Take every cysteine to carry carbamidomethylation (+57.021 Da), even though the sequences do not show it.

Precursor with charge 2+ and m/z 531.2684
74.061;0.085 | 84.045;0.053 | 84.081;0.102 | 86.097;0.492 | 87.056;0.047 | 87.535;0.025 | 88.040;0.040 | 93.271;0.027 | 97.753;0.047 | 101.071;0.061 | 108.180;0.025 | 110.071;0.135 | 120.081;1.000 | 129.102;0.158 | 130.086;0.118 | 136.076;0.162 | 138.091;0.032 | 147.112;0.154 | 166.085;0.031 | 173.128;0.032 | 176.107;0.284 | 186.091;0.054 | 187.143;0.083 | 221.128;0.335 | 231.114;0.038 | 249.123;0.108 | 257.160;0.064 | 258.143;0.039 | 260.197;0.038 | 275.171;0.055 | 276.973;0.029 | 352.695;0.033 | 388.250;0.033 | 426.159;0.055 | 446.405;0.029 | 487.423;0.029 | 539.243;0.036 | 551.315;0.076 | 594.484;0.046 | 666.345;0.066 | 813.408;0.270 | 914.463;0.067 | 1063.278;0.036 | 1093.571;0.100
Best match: FTFDYLQK
Certainty: secure, 99%
Elemental formula: C52H72N10O14
Theoretical neutral mass: 1060.5229 Da
Precursor error: -0.7 ppm
Precursor neutral mass: 1060.522 Da
Order not fixed by the main ion series: none
What each peak is:
ion	m/z
Imm-T	74.061
Imm-Q-NH3	84.045
Imm-K-NH3	84.081
Imm-L/I	86.097
Imm-D	88.040
Imm-Q	101.071
Imm-F	120.081
y1-H2O	129.102
y1-NH3	130.086
Imm-Y	136.076
y1	147.112
a2	221.128
b2-H2O	231.114
b2	249.123
y2-H2O	257.160
y2-NH3	258.143
y2	275.171
y3	388.250
y4	551.315
y5	666.345
y6	813.408
y7	914.463

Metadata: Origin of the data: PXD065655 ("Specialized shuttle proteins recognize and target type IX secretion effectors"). Material from Flavobacterium johnsoniae was analysed. The sample: strain: CJ1827 (streptomycin-resistant derivative of ATCC 17061); material: cell lysate; medium: Casitone Yeast Extract (CYE); extract: anti-GFP co-immunoprecipitation after DSSO cross-linking. Peptides were generated by digestion with trypsin. The instrument used was Q Exactive Plus. The software merged each recognised isotope cluster into one peak at charge 1.